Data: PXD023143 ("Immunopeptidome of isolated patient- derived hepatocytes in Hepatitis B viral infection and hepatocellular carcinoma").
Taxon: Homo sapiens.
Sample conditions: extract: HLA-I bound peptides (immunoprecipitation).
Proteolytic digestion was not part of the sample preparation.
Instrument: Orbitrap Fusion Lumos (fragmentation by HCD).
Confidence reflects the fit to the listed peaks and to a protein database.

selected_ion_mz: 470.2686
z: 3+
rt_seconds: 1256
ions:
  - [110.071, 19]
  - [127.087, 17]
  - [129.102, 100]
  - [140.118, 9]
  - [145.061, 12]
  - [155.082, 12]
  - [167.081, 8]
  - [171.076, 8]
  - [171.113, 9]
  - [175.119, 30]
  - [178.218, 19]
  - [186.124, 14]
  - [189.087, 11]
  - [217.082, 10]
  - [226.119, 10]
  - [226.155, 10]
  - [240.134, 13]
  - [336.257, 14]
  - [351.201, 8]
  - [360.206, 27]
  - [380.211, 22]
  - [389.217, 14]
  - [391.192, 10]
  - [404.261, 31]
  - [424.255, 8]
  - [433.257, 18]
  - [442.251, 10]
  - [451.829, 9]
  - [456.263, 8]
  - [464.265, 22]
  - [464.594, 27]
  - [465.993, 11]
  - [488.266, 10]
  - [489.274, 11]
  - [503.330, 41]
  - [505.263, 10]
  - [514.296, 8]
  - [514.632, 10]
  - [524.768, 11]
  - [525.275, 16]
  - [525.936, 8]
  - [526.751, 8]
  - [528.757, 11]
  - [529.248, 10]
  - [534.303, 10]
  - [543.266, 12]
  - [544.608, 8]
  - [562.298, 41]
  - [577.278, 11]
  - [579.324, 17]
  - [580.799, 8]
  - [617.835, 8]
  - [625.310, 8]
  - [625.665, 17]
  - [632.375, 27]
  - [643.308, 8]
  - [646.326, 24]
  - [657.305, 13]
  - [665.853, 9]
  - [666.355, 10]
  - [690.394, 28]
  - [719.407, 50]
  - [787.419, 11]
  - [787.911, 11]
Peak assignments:
175.119	y1
404.261	y3
503.330	y4
632.375	y5
719.407	y6
360.206	y6++
424.255	y7++
433.257	b3
562.298	b4
690.394	b5
389.217	b6++
351.201	y6-H2O++
380.211	b6-H2O++
534.303	a4
464.265	prec-H2O+++
464.594	prec-NH3+++
Likeliest peptide: RYLEKSEVTKR
Certainty: secure, 99%
Modified residues: none
Formula: C61H105N19O19
Calculated mass: 1407.7834 Da
Matched intensity: 39%
Bond coverage: 7 of 10
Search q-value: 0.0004
Source protein: X-linked interleukin-1 receptor accessory protein-like 2 (IL1RAPL2, Q9NP60)
Protein positions: 147-157
Taxon: Homo sapiens
Residues the ladder does not order: R1-L3, T9-K10